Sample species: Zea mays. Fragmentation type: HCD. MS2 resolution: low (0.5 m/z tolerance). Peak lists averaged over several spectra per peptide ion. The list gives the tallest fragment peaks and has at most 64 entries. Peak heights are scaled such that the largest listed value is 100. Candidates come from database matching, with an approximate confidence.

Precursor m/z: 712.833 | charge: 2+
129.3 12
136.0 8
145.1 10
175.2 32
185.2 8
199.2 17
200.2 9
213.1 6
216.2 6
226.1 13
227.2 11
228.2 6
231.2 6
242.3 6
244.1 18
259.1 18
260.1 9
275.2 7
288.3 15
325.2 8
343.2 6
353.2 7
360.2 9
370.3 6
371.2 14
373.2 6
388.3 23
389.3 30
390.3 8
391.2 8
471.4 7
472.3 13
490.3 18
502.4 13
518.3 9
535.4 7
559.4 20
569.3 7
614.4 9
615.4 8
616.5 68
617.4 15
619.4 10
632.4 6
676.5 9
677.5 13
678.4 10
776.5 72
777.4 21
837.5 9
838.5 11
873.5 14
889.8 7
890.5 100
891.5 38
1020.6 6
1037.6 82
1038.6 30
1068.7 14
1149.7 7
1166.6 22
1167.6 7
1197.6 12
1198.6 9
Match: SGNEFNC[+57.0215]GGLTIR (confidence 99%)
Formula: C58H93N19O21S
Monoisotopic mass: 1423.6514 Da
Bond coverage: 11 of 12
Residues the ladder does not order: S1-G2
Explained peaks: y8 890.5 | y9 1037.6 | y7 776.5 | y6 616.5 | y8 iso1 891.5 | y1 175.2 | y3 389.3 | y9 iso1 1038.6 | b4 388.3 | y10 1166.6 | y7 iso1 777.4 | y5 559.4 | b3 259.1 | y6 iso1 617.4 | y2 288.3 | y8-NH3 873.5 | b4-NH3 371.2 | y4 502.4 | b2 145.1 | a4 360.2 | b5-NH3 518.3 | y3 iso1 390.3 | y10 iso1 1167.6 | b5 535.4 | y10-NH3 1149.7 | b4-H2O 370.3 | b3-NH3 242.3 | a3 231.2 | y9-NH3 1020.6